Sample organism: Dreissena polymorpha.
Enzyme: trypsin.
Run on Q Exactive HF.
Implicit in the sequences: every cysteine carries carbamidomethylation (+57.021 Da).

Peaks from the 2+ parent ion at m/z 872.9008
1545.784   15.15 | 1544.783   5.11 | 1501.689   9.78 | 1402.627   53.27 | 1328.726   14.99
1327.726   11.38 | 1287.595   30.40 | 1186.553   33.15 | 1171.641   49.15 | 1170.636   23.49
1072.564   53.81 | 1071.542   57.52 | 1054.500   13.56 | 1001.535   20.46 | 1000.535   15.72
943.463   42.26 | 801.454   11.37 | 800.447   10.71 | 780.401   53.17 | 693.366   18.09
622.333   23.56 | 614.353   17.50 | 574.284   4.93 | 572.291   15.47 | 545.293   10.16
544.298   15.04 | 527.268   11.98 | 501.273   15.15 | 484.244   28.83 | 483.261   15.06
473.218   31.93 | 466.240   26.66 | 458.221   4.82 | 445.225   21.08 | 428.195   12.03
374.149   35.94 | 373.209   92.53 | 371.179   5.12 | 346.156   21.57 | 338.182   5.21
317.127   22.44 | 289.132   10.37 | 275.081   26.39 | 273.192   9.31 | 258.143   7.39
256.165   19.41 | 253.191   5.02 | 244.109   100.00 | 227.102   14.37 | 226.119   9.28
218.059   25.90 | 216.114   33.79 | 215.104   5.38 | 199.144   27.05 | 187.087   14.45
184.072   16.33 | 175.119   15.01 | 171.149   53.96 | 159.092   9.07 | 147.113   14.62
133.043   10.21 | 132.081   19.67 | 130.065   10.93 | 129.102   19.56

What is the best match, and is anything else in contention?
GWVDTDQYSAGVGAYR
Probability correct: 99%

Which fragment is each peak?
159.09 (immonium W), 175.12 (y1), 216.11 (a2), 244.11 (b2), 338.18 (y2), 466.24 (y4), 527.27 (y10-H2O^2), 622.33 (y6), 693.37 (y7), 780.40 (y8), 943.46 (y9), 1054.50 (y10-NH3), 1186.55 (y11), 1287.60 (y12), 1402.63 (y13), 1501.69 (y14)

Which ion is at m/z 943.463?
The ion at m/z 943.463 is y9, corresponding to the last 9 residues (YSAGVGAYR), charge 1+.

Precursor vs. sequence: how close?
The theoretical m/z is 872.8999, which gives an error of +1.0 ppm.

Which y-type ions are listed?
y1, y2, y4, y6, y7, y8, y9, y11, y12, y13 and y14.